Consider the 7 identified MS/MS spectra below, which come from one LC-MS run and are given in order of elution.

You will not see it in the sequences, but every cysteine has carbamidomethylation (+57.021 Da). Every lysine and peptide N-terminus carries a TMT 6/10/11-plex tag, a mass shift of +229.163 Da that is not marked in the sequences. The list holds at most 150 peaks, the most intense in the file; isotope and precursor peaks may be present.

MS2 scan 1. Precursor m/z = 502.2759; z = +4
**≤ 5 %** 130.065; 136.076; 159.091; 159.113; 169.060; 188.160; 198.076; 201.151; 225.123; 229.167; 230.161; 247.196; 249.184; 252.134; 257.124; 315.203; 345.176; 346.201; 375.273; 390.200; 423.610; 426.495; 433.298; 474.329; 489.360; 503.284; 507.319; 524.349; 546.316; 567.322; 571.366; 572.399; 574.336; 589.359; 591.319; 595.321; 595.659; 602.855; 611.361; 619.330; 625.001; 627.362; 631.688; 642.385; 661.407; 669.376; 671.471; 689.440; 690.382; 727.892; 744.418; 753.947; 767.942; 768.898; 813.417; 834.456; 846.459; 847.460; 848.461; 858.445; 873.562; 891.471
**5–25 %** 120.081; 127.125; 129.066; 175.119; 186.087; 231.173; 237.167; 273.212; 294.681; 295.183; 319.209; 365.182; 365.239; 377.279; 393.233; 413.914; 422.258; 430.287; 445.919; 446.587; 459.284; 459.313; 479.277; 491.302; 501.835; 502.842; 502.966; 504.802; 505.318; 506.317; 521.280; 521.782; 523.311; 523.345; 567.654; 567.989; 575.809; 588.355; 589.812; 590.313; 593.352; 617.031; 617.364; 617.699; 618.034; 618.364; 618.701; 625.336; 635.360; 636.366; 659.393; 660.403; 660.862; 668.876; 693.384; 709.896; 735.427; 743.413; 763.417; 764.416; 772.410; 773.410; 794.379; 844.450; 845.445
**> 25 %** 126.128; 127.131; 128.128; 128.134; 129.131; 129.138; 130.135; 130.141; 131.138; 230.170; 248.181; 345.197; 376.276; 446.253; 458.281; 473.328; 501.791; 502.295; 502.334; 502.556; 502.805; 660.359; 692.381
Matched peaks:
376.276	y1 +K
491.302	y2 +D
588.355	y3 +P
294.681	y3^2
659.393	y4 +A
393.233	b1 +Y
506.317	b2 +L
635.360	b3 +E
692.381	b4 +G
763.417	b5 +A
834.456	b6 +A
891.471	b7 +G
743.413	y5-NH3
365.239	a1
735.427	a5
257.124	int(AGQ)
136.076	immonium Y
230.170	tag ion
126.128	reporter ion
127.125	reporter ion
127.131	reporter ion
128.128	reporter ion
128.134	reporter ion
129.131	reporter ion
129.138	reporter ion
130.135	reporter ion
130.141	reporter ion
131.138	reporter ion
231.173	tag ion M+1
295.183	y3^2 M+1
377.279	y1 M+1
507.319	b2 M+1
589.359	y3 M+1
636.366	b3 M+1
660.403	y4 M+1
661.407	y4 M+2
693.384	b4 M+1
744.418	y5-NH3 M+1
764.416	b5 M+1
Putative peptide: YLEGAAGQQPTAPDK picked at isotope +2
Confidence in the match: 98%
Other possibilities: none
Molecular formula: C83[13C]8H144N20[15N]2O28 | Cleavages seen: 11 of 14 | Protein's organism: Homo sapiens

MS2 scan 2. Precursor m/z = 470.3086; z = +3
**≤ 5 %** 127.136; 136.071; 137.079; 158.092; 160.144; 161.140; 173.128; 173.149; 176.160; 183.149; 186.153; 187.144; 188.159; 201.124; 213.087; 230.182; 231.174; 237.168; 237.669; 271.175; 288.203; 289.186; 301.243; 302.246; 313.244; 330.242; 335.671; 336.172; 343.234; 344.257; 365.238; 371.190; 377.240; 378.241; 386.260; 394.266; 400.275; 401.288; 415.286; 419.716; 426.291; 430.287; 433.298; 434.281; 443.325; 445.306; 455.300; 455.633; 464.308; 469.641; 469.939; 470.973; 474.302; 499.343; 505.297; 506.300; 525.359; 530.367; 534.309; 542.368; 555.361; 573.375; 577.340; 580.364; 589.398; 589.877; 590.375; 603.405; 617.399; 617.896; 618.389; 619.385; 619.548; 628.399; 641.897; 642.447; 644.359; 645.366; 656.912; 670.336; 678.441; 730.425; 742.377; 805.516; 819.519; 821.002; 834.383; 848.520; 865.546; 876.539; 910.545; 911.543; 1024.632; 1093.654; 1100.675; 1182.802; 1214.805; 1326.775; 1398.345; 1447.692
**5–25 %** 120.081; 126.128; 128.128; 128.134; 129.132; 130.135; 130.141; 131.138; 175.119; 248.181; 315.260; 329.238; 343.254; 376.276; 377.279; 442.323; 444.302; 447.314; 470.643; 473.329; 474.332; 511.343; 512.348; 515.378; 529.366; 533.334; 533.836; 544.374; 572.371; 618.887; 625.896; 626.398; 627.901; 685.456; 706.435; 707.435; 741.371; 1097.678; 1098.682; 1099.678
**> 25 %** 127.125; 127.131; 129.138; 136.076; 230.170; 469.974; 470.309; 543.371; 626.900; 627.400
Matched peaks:
175.119	y1 +R
589.398	y3 +GK
865.546	y5 +YL
289.186	y5^3
533.334	y7^2 +TV
343.254	b1 +L
444.302	b2 +T
543.371	b3 +V
706.435	b4 +Y
819.519	b5 +L
876.539	b6 +G
617.399	b7^2 +K
158.092	y1-NH3
572.371	y3-NH3
685.456	y4-NH3
343.234	y4-NH3^2
848.520	y5-NH3
474.302	y6-NH3^2
426.291	b2-H2O
525.359	b3-H2O
315.260	a1
515.378	a3
678.441	a4
469.974	precursor^3
136.076	immonium Y
230.170	tag ion
126.128	reporter ion
127.125	reporter ion
127.131	reporter ion
127.136	reporter ion
128.128	reporter ion
128.134	reporter ion
129.132	reporter ion
129.138	reporter ion
130.135	reporter ion
130.141	reporter ion
131.138	reporter ion
137.079	immonium Y M+1
231.174	tag ion M+1
344.257	b1 M+1
445.306	b2 M+1
470.309	precursor^3 M+1
470.643	precursor^3 M+2
470.973	precursor^3 M+3
533.836	y7^2 M+1
544.374	b3 M+1
573.375	y3-NH3 M+1
617.896	b7^2 M+1
707.435	b4 M+1
Putative peptide: LTVYLGKR picked at isotope +1
Confidence in the match: 99%
Other possibilities: none
Molecular formula: C60[13C]8H116N14[15N]2O15 | Cleavages seen: 7 of 7

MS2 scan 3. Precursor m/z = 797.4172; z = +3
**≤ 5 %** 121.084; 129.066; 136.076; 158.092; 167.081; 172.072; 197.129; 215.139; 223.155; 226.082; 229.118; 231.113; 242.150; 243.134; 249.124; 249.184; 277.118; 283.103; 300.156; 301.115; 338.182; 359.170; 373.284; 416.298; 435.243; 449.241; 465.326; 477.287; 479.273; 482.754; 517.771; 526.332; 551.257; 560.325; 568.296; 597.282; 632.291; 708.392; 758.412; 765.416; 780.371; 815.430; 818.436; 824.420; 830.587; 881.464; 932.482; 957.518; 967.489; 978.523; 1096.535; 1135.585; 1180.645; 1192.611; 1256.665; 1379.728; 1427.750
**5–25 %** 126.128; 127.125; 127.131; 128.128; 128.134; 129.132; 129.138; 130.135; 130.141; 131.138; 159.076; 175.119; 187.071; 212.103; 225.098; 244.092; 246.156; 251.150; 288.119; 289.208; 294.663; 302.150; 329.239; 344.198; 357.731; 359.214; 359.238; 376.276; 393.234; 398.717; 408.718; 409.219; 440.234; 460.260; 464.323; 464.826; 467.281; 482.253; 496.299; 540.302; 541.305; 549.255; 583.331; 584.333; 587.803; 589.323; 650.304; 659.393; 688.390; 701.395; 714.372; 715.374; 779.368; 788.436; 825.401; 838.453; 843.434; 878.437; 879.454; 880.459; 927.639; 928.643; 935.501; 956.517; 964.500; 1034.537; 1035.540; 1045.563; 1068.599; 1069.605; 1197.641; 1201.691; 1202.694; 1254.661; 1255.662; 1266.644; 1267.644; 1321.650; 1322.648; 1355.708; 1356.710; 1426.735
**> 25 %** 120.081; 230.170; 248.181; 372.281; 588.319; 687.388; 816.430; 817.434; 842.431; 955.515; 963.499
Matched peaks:
175.119	y1 +R
246.156	y2 +A
359.238	y3 +I
496.299	y4 +H
583.331	y5 +S
714.372	y6 +M
842.431	y7 +Q
955.515	y8 +L
1068.599	y9 +I
1197.641	y10 +E
1254.661	y11 +G
1355.708	y12 +T
1426.735	y13 +A
359.214	b1 +E
460.260	b2 +T
588.319	b3 +Q
687.388	b4 +V
816.430	b5 +E
963.499	b6 +F
1034.537	b7 +A
1135.585	b8 +T
1192.611	b9 +G
1321.650	b10 +E
158.092	y1-NH3
479.273	y4-NH3
824.420	y7-H2O
825.401	y7-NH3
560.325	a3
659.393	a4
788.436	a5
935.501	a6
159.076	int(TG)
187.071	int(GE)
215.139	int(EI-CO)
223.155	int(HI-CO)
225.098	int(SH)
229.118	int(VE)
242.150	int(LQ)
243.134	int(EI)
249.124	int(EF-CO)
251.150	int(HI)
277.118	int(EF)
288.119	int(TGE)
300.156	int(GEI)
338.182	int(SHI)
409.219	int(SHIA)
120.081	immonium F
230.170	tag ion
126.128	reporter ion
127.125	reporter ion
127.131	reporter ion
128.128	reporter ion
128.134	reporter ion
129.132	reporter ion
129.138	reporter ion
130.135	reporter ion
130.141	reporter ion
131.138	reporter ion
121.084	immonium F M+1
584.333	y5 M+1
589.323	b3 M+1
688.390	b4 M+1
715.374	y6 M+1
817.434	b5 M+1
818.436	b5 M+2
843.434	y7 M+1
956.517	y8 M+1
957.518	y8 M+2
964.500	b6 M+1
1035.540	b7 M+1
1069.605	y9 M+1
1255.662	y11 M+1
1256.665	y11 M+2
1322.648	b10 M+1
1356.710	y12 M+1
1427.750	y13 M+1
Putative peptide: ETQVEFATGEILQMSHIAR picked at isotope +1
Confidence in the match: 99%
Other possibilities: none
Molecular formula: C101[13C]4H170N27[15N]O33S | Cleavages seen: 18 of 18 | Protein's organism: Homo sapiens

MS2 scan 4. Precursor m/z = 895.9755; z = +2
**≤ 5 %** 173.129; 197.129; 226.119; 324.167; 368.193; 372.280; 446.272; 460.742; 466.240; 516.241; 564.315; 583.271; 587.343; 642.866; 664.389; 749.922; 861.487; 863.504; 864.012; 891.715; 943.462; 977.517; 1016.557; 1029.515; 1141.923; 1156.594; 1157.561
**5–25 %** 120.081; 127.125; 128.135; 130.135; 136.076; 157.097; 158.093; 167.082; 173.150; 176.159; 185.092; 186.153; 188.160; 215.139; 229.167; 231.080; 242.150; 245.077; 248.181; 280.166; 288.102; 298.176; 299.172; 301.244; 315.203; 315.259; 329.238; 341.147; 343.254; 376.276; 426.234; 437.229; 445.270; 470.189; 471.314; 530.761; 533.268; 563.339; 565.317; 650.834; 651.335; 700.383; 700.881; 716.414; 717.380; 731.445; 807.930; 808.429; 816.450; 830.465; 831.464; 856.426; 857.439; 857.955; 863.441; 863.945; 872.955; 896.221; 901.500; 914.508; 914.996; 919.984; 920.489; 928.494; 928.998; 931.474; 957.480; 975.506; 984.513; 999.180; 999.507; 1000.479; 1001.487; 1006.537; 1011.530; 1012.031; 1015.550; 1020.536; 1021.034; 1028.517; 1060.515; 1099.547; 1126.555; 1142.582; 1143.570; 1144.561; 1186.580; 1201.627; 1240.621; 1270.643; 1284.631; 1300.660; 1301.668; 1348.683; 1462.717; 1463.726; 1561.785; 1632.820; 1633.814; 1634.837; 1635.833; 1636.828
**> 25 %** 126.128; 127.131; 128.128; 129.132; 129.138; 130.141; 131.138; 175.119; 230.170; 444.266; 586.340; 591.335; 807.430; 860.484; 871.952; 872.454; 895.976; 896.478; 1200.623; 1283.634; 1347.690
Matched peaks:
175.119	y1 +R
731.445	y7
860.484	y8 +Q(deam)
975.506	y9 +D
1200.623	y11 +PQ
1347.690	y12 +F
1462.717	y13 +D
329.238	b1 +V
444.266	b2 +D
591.335	b3 +F
816.450	b5 +PQ
931.474	b6 +D
1060.515	b7 +Q(deam)
158.093	y1-NH3
301.244	a1
563.339	a3
895.976	precursor^2
341.147	int(PQD)
470.189	int(PQDQ(deam))
583.271	int(PQDQ(deam)L)
120.081	immonium F
230.170	tag ion
126.128	reporter ion
127.125	reporter ion
127.131	reporter ion
128.128	reporter ion
128.135	reporter ion
129.132	reporter ion
129.138	reporter ion
130.135	reporter ion
130.141	reporter ion
131.138	reporter ion
445.270	b2 M+1
446.272	b2 M+2
861.487	y8 M+1
896.478	precursor^2 M+1
1201.627	y11 M+1
1348.683	y12 M+1
1463.726	y13 M+1
Putative peptide: VDFPQDQ(deam)LTALTGR
Confidence in the match: 99%
Other possibilities: none
Molecular formula: C76[13C]4H128N19[15N]O26 | Cleavages seen: 7 of 13 | Protein's organism: Homo sapiens

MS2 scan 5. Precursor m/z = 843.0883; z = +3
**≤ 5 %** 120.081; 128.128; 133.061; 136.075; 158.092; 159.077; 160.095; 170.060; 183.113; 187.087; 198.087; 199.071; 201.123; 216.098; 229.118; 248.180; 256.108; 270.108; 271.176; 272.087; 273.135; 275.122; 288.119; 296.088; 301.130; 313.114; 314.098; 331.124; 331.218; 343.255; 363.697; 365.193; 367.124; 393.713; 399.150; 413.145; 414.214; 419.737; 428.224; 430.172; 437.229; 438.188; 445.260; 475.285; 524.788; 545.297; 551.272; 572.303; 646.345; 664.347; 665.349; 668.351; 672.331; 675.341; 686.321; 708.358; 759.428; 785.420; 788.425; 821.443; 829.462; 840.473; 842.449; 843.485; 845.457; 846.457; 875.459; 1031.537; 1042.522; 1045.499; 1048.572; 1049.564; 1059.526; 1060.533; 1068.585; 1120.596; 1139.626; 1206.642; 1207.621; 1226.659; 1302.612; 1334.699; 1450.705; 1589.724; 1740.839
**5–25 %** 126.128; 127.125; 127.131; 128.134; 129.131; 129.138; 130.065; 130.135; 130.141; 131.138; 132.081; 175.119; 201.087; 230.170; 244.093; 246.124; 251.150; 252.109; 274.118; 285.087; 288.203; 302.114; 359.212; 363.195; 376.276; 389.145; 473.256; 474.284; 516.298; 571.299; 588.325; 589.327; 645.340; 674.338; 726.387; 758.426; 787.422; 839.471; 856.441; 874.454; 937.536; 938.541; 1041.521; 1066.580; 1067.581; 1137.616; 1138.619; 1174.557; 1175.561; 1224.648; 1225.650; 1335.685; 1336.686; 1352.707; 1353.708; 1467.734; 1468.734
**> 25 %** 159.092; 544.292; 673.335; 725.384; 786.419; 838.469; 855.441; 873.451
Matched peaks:
175.119	y1 +R
288.203	y2 +I
474.284	y3 +W
588.325	y4 +N
725.384	y5 +H
363.195	y5^2
838.469	y6 +L
419.737	y6^2
937.536	y7 +V
1066.580	y8 +E
1137.616	y9 +A
1224.648	y10 +S
1352.707	y11 +Q
1467.734	y12 +D
1740.839	y14 +SW
359.212	b1 +E
473.256	b2 +N
544.292	b3 +A
673.335	b4 +E
786.419	b5 +I
873.451	b6 +S
1059.526	b7 +W
1174.557	b8 +D
1302.612	b9 +Q
1589.724	b12 +SAE
158.092	y1-NH3
271.176	y2-NH3
571.299	y4-NH3
708.358	y5-NH3
821.443	y6-NH3
1048.572	y8-H2O
524.788	y8-H2O^2
1120.596	y9-NH3
1206.642	y10-H2O
1207.621	y10-NH3
1334.699	y11-H2O
1335.685	y11-NH3
1450.705	y12-NH3
855.441	b6-H2O
1041.521	b7-H2O
331.218	a1
445.260	a2
516.298	a3
645.340	a4
758.426	a5
845.457	a6
1031.537	a7
159.077	int(SA)
183.113	int(IS-H2O)
198.087	int(QS-H2O)
201.087	int(AE)
201.123	int(IS)
216.098	int(QS)
229.118	int(EV)
244.093	int(DQ)
246.124	int(SW-CO)
251.150	int(LH)
252.109	int(HN)
256.108	int(SW-H2O)
270.108	int(SAE-H2O)
273.135	int(NW-CO)
274.118	int(SW)
288.119	int(SAE)
301.130	int(NW)
302.114	int(WD)
313.114	int(DQS-H2O)
331.124	int(DQS)
365.193	int(LHN)
389.145	int(SWD)
414.214	int(NWI)
430.172	int(WDQ)
438.188	int(HNW)
551.272	int(LHNW)
159.092	immonium W
230.170	tag ion
126.128	reporter ion
127.125	reporter ion
127.131	reporter ion
128.128	reporter ion
128.134	reporter ion
129.131	reporter ion
129.138	reporter ion
130.135	reporter ion
130.141	reporter ion
131.138	reporter ion
160.095	immonium W M+1
275.122	int(SW) M+1
363.697	y5^2 M+1
475.285	y3 M+1
545.297	b3 M+1
572.303	y4-NH3 M+1
589.327	y4 M+1
646.345	a4 M+1
674.338	b4 M+1
675.341	b4 M+2
726.387	y5 M+1
759.428	a5 M+1
787.422	b5 M+1
788.425	b5 M+2
839.471	y6 M+1
840.473	y6 M+2
846.457	a6 M+1
856.441	b6-H2O M+1
874.454	b6 M+1
875.459	b6 M+2
938.541	y7 M+1
1042.522	b7-H2O M+1
1060.533	b7 M+1
1067.581	y8 M+1
1068.585	y8 M+2
1138.619	y9 M+1
1139.626	y9 M+2
1175.561	b8 M+1
1225.650	y10 M+1
1226.659	y10 M+2
1336.686	y11-NH3 M+1
1353.708	y11 M+1
1468.734	y12 M+1
Putative peptide: ENAEISWDQSAEVLHNWIR picked at isotope +1
Confidence in the match: 99%
Other possibilities: none
Molecular formula: C109[13C]4H169N30[15N]O35 | Cleavages seen: 18 of 18 | Protein's organism: Homo sapiens

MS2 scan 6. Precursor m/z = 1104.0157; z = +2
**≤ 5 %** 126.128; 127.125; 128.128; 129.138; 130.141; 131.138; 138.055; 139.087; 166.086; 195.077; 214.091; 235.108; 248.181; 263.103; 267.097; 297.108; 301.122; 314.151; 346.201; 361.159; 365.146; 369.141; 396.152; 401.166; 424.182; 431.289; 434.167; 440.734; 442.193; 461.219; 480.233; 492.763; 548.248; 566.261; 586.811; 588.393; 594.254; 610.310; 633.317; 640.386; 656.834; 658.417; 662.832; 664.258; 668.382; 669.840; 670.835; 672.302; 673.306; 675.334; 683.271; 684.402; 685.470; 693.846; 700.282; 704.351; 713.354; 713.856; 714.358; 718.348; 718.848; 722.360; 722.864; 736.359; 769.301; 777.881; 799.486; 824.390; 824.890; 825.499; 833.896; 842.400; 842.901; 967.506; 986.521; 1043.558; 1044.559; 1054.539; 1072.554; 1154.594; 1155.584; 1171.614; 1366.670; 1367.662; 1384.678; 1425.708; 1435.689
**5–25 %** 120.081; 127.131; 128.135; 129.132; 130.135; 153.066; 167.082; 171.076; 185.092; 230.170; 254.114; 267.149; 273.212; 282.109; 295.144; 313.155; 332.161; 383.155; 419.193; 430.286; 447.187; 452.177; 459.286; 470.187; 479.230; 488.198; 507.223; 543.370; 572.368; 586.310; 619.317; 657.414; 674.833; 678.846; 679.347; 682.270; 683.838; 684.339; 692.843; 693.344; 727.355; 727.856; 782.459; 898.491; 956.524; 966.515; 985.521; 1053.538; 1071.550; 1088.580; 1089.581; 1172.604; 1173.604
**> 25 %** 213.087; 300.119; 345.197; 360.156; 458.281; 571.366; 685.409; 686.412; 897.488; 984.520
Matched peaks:
166.086	y1 +F
313.155	y2 +F
672.302	y5 +PDF
345.197	b1 +D
458.281	b2 +I
571.366	b3 +L
685.409	b4 +N
782.459	b5 +P
897.488	b6 +D
984.520	b7 +S
1071.550	b8 +S
295.144	y2-H2O
668.382	b4-NH3
966.515	b7-H2O
1053.538	b8-H2O
1154.594	b9-CH4SO
1384.678	b11-CH4SO
430.286	a2
543.370	a3
657.414	a4
956.524	a7
1043.558	a8
167.082	int(SP-H2O)
185.092	int(SP)
213.087	int(PD)
235.108	int(DF-CO)
263.103	int(DF)
282.109	int(PDS-H2O)
300.119	int(PDS)
360.156	int(PDF)
401.166	int(TSPD)
447.187	int(SPDF)
507.223	int(PDFF)
120.081	immonium F
230.170	tag ion
126.128	reporter ion
127.125	reporter ion
127.131	reporter ion
128.128	reporter ion
128.135	reporter ion
129.132	reporter ion
129.138	reporter ion
130.135	reporter ion
130.141	reporter ion
131.138	reporter ion
214.091	int(PD) M+1
301.122	int(PDS) M+1
346.201	b1 M+1
361.159	int(PDF) M+1
431.289	a2 M+1
459.286	b2 M+1
572.368	b3 M+1
658.417	a4 M+1
673.306	y5 M+1
686.412	b4 M+1
898.491	b6 M+1
985.521	b7 M+1
986.521	b7 M+2
1044.559	a8 M+1
1054.539	b8-H2O M+1
1072.554	b8 M+1
Putative peptide: DILNPDSSM(ox)ETSPDFFF
Confidence in the match: 90%
Other possibilities: none
Molecular formula: C96[13C]4H144N19[15N]O34S | Cleavages seen: 11 of 16 | Protein's organism: Homo sapiens

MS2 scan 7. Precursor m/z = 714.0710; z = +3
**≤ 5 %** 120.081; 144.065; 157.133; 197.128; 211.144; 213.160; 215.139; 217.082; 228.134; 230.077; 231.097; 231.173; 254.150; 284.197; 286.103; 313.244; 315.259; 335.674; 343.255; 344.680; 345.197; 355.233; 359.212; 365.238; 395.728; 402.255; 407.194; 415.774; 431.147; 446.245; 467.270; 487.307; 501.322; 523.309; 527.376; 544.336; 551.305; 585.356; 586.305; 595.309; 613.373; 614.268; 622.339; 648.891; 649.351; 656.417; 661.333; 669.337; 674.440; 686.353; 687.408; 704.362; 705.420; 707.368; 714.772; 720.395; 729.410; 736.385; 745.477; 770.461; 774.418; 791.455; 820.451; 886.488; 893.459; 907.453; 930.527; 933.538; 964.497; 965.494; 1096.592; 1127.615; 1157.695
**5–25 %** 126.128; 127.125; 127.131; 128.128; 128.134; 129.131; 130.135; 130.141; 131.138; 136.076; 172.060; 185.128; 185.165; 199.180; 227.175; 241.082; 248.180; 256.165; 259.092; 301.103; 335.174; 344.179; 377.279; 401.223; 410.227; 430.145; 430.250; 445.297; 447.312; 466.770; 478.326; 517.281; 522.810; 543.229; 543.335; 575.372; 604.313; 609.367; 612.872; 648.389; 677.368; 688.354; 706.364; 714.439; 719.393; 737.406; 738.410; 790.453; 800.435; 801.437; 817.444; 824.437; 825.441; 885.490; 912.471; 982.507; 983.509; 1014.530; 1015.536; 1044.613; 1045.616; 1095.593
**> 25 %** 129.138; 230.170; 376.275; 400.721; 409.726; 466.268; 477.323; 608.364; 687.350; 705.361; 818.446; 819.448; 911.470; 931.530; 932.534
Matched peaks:
376.275	y1 +K
477.323	y2 +T
608.364	y3 +M
737.406	y4 +E
824.437	y5 +S
911.470	y6 +S
982.507	y7 +A
1095.593	y8 +L
345.197	b1 +D
446.245	b2 +T
517.281	b3 +A
604.313	b4 +S
705.361	b5 +T
818.446	b6 +I
931.530	b7 +I
1044.613	b8 +L
1157.695	b9 +L
719.393	y4-H2O
893.459	y6-H2O
964.497	y7-H2O
586.305	b4-H2O
687.350	b5-H2O
800.435	b6-H2O
677.368	a5
790.453	a6
157.133	int(LA-CO)
185.128	int(LA)
197.128	int(TI-H2O)
199.180	int(II-CO)
215.139	int(TI)
217.082	int(SE)
227.175	int(II)
230.170	tag ion
126.128	reporter ion
127.125	reporter ion
127.131	reporter ion
128.128	reporter ion
128.134	reporter ion
129.131	reporter ion
129.138	reporter ion
130.135	reporter ion
130.141	reporter ion
131.138	reporter ion
231.173	tag ion M+1
377.279	y1 M+1
478.326	y2 M+1
609.367	y3 M+1
688.354	b5-H2O M+1
706.364	b5 M+1
707.368	b5 M+2
720.395	y4-H2O M+1
738.410	y4 M+1
791.455	a6 M+1
801.437	b6-H2O M+1
819.448	b6 M+1
820.451	b6 M+2
825.441	y5 M+1
912.471	y6 M+1
932.534	b7 M+1
933.538	b7 M+2
965.494	y7-H2O M+1
983.509	y7 M+1
1045.616	b8 M+1
1096.592	y8 M+1
Putative peptide: DTASTIILLASSEMTK picked at isotope +1
Confidence in the match: 99%
Other possibilities: none
Molecular formula: C87[13C]8H165N19[15N]2O31S | Cleavages seen: 15 of 15 | Protein's organism: Homo sapiens

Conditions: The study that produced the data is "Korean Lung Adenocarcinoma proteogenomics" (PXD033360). The sample analysed here came from Homo sapiens. Protease for the digest: trypsin. The peptide ions were fragmented by HCD; the mass spectrometer was Q Exactive.